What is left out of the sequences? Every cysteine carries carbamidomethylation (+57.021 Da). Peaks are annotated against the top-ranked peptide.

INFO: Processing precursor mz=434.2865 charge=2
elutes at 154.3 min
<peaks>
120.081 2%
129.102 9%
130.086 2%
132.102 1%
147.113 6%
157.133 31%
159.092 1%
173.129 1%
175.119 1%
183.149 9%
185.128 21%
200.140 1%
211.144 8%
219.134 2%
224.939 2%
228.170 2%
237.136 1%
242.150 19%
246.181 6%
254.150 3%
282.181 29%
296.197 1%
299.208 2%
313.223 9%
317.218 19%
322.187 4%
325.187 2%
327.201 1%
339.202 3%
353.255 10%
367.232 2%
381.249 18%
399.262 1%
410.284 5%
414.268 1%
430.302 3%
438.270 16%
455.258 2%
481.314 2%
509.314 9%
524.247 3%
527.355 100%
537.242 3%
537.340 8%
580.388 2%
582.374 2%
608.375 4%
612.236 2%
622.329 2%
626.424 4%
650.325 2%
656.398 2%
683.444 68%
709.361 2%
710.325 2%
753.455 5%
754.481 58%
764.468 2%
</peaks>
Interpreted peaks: 129.10 (y1-H2O); 130.09 (y1-NH3); 147.11 (y1); 157.13 (a2); 183.15 (internal PI-CO); 185.13 (b2); 211.14 (internal PI); 228.17 (y2-H2O); 242.15 (b3); 246.18 (y2); 254.15 (internal GVP); 282.18 (internal PIA); 299.21 (y3-H2O); 317.22 (y3); 325.19 (internal AGVP); 367.23 (internal GVPI); 381.25 (internal VPIA); 430.30 (y4); 438.27 (b5); 527.36 (y5); 626.42 (y6); 683.44 (y7); 754.48 (y8)
ID: LAGVPIAVK
Assignment confidence: high
Theoretical neutral mass: 866.5589 Da
Precursor mass error: -0.6 ppm
Share of listed intensity explained: 81%
Organism: Schaalia odontolytica
Neutral mass: 866.558 Da
Stretches of unproven order: none

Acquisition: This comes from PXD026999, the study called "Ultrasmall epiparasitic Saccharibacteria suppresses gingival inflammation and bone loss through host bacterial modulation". The sample analysed here came from Schaalia odontolytica. Proteolysis: trypsin. Spectrometer: Orbitrap Fusion.